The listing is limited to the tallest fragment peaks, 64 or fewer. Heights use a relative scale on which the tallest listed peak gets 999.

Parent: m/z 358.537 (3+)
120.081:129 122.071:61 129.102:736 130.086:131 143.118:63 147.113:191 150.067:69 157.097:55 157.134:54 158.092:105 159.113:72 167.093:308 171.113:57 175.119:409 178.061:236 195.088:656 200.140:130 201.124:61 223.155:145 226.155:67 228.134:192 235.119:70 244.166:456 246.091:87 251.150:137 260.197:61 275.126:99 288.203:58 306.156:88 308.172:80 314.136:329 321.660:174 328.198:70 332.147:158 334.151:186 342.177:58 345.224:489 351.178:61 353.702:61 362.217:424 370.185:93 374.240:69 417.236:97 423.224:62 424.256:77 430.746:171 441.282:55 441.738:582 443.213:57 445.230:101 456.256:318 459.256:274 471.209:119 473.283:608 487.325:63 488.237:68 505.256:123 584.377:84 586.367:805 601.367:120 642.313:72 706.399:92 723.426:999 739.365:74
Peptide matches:
1. (carb)-LGHHLQGLR 0.99
Molecular formula: C46H76N18O12
Monoisotopic mass: 1072.5890 Da
Share of listed intensity explained: 61%
Backbone bonds with an ion: 8 of 8
Protein match: Vacuolar protein sorting-associated protein 51 homolog (VPS51, Q9UID3)
Observed mass: 1072.589 Da
Assigned peaks: 723.426 y6 | 586.367 y5 | 129.102 a1 | 195.088 internal GH | 473.283 y4 | 345.224 y3 | 362.217 y6^2 | 175.119 y1 | 456.256 y4-17 | 167.093 internal GH-28 | 459.256 y8^2 | 430.746 y7^2 | 332.147 internal GHH | 223.155 internal HL-28 | 251.150 internal HL | 158.092 y1-17 | 445.230 internal GHHL | 275.126 internal HH | 706.399 y6-17 | 328.198 y3-17 | 488.237 b4 | 143.118 internal GL-28 | 353.702 y6-17^2 | 351.178 b3 | 288.203 y2 | 171.113 internal GL | 157.097 b1

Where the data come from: Sample organism: Homo sapiens. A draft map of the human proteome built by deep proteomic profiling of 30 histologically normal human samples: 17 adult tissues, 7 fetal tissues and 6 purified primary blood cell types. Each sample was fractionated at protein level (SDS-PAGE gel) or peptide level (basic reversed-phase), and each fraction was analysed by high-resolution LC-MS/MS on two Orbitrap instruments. The sample: clinical group: histologically normal; time: adult; material: CD4+ T cells; extract: basic reversed-phase peptide fractionation; method: basic reversed-phase fractionation, LTQ Orbitrap Elite; fraction: 24. Digestion enzyme: trypsin. The method of fragmentation was HCD.